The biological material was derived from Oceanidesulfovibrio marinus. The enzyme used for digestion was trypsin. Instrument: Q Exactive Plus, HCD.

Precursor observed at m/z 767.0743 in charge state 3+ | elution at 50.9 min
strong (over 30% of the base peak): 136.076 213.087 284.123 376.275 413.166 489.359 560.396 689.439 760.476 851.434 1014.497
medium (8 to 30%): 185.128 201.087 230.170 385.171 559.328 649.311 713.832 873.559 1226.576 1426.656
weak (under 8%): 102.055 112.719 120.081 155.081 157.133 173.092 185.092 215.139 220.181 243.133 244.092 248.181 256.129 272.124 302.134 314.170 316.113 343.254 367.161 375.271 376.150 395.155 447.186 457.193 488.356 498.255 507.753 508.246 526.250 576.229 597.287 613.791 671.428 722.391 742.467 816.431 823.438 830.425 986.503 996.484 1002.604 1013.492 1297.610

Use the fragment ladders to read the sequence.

The neutral mass of the precursor (m/z 767.0743, 3+) is 2298.201 Da.

y-ion ladder, read starting at the C-terminus, from H2O plus a proton (19.018):
y1 376.275: +357.257 = K(+229.16)
y2 489.359: +113.084 = L/I
y3 560.396: +71.037 = A
y4 689.439: +129.043 = E
y5 760.476: +71.037 = A
y6 873.559: +113.083 = L/I
y7 1002.604: +129.045 = E
Last y ion to whole peptide (MH+): 1296.60 = an unresolved gap

Beginning at a proton (1.007), read the b ions from the N-terminus:
b1 343.254: +342.247 = L/I with the terminal +229.16
b3 559.328: +216.074 = tentatively D + T, or E + S, order unknown
b4 722.391: +163.063 = Y
b5 851.434: +129.043 = E
b6 1014.497: +163.063 = Y
b8 1226.576: +212.079 = tentatively D + P, order unknown
b9 1297.610: +71.034 = A
b10 1426.656: +129.046 = E

That gives [TMT6plex]-L<216.074>YEY<212.079>AELAEALK[TMT6plex]; these steps do not settle the rest. L is written for L/I.

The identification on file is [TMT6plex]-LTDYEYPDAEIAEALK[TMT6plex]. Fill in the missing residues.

The gap of 216.074 is TD, calculated 216.075.
The gap of 212.079 is PD, calculated 212.080.
Peptide mass: 2298.204 Da (calculated).

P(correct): 99%
Fragment matches: immonium E 102.06, immonium Y 136.08, internal IA-CO 157.13, internal AE-CO 173.09, internal PD-CO 185.09, internal IA 185.13, internal AE 201.09, internal PD 213.09, internal EI-CO 215.14, tag ion 230.17, internal EI 243.13, internal AEA 272.12, internal PDA 284.12, internal AEI 314.17, internal DAE 316.11, b1 343.25, internal YPD 376.15, y1 376.28, internal PDAE 413.17, internal YPDA 447.19, y2 489.36, internal PDAEI 526.25, b3 559.33, y3 560.40, internal PDAEIA 597.29, y4-H2O 671.43, y4 689.44, b4 722.39, y5-H2O 742.47, y5 760.48, a5 823.44, b5 851.43, y6 873.56, a6 986.50, b6-H2O 996.48, y7 1002.60, b6 1014.50, b8 1226.58, b9 1297.61, b10 1426.66